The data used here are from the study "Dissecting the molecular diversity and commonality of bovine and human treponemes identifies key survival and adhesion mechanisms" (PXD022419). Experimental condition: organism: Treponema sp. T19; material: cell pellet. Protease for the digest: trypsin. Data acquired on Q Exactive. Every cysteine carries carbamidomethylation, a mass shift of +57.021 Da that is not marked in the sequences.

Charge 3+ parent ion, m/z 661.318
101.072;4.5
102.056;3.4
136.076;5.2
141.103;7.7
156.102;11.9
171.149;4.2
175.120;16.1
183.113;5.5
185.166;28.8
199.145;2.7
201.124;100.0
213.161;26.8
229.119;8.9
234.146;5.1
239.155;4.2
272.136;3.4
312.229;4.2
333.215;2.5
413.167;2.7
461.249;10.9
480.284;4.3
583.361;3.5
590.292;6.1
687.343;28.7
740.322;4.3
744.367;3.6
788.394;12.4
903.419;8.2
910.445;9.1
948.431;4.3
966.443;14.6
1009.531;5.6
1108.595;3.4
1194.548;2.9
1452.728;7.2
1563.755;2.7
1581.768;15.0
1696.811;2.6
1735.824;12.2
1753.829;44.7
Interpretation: DIGDESILTIDTPETANR with a sodium ion in place of a proton (+21.982 Da); the site is not settled
How sure: strong, 90%
Neutral mass: 1980.932 Da
What each peak is: 102.056 immonium E | 175.120 y1 | 201.124 a2 | 229.119 b2 | 272.136 y2-17 | 461.249 y4 | 590.292 y5 | 687.343 y6 | 788.394 y7 | 903.419 y8 | 948.431 b9-18 | 966.443 b9 | 1194.548 b11 | 1581.768 y14 | 1696.811 y15 | 1735.824 y16-18 | 1753.829 y16